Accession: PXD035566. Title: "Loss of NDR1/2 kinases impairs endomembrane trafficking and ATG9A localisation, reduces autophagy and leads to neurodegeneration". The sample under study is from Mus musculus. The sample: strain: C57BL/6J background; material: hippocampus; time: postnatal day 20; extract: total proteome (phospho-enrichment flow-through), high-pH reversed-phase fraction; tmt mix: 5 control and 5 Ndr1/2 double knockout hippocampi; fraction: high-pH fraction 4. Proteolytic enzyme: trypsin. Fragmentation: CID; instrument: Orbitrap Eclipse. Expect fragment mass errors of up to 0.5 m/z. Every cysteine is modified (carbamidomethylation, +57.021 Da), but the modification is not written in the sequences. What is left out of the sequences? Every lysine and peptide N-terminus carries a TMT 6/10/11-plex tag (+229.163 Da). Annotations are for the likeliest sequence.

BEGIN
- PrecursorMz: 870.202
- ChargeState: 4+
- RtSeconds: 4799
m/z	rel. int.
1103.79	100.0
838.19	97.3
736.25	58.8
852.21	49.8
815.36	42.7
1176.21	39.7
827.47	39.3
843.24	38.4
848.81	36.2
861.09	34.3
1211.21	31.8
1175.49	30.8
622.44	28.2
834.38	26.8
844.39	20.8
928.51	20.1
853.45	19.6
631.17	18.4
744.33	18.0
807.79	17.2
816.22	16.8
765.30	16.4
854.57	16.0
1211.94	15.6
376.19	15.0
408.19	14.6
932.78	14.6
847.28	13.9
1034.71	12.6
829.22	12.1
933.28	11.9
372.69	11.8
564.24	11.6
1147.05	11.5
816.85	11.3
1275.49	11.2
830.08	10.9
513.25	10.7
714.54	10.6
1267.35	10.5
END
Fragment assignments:
376.19 → y1
513.25 → y2
932.78 → y16^2+
1103.79 → y19^2+
736.25 → y19^3+
1147.05 → y20^2+
765.30 → y20^3+
1175.49 → y21^2+
1211.21 → y22^2+
807.79 → y22^3+
1275.49 → y23^2+
631.17 → b4
744.33 → b5
372.69 → b5^2+
815.36 → b6
408.19 → b6^2+
928.51 → b7
564.24 → b9^2+
1034.71 → b29^3+
816.22 → b6 isotope
Best match: MAQALALQAGSPEDGAPPRGSESTPDSLHK picked at isotope +1 - 90%
Modified residues: only the fixed ones; Molecular formula: C142[13C]8H244N40[15N]2O50S; Theoretical neutral mass: 3475.7771 Da; Cleavages seen: 11 of 29; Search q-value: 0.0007; Protein match: Liprin-alpha-3 (Ppfia3, P60469); Observed mass: 3476.779 Da (M+1 peak)